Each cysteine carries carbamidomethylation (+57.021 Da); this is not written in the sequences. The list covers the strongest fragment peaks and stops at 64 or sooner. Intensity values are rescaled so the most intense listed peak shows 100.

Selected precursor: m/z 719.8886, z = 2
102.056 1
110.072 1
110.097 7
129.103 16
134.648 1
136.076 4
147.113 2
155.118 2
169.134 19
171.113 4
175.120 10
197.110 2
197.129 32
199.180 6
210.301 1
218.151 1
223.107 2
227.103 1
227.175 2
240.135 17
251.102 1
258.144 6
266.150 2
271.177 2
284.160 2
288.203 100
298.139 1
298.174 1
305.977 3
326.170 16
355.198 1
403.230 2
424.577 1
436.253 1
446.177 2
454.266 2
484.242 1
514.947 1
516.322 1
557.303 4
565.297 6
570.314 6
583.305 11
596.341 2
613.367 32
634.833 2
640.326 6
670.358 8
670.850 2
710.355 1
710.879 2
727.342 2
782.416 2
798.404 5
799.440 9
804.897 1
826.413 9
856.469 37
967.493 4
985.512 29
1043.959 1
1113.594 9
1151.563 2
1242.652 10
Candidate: (+26.02)-VAEKEGWPLDIR
Probability: 0.70
Lower-ranked matches: something unlisted (prob. 0.30)
Fragment matches: 288.203 [y_2]; 856.469 [y_7]; 613.367 [y_5]; 197.129 [b_2]; 985.512 [y_8]; 169.134 [a_2]; 240.135 [int. EK-H2O]; 326.170 [b_3]; 583.305 [b_5]; 1242.652 [y_10]; 175.120 [y_1]; 1113.594 [y_9]; 799.440 [y_6]; 826.413 [b_7]; 565.297 [b_5-H2O]; 258.144 [int. EK]; 640.326 [b_6]; 557.303 [y_9^2]; 967.493 [y_8-H2O]; 403.230 [y_3]; 782.416 [y_6-NH3]; 596.341 [y_5-NH3]; 710.879 [prec-H2O^2]; 454.266 [b_4]; 1151.563 [b_10]; 271.177 [y_2-NH3]; 436.253 [b_4-H2O]; 516.322 [y_4]; 298.174 [a_3]; 102.056 [E immonium]

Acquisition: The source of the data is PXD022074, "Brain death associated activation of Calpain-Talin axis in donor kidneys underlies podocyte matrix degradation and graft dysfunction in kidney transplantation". Material from Homo sapiens was analysed. Experimental condition: run type: fraction series; material: kidney cortex biopsy, pooled; fraction: gel slice 09. Proteins were cut into peptides with trypsin. Source instrument: Q Exactive HF.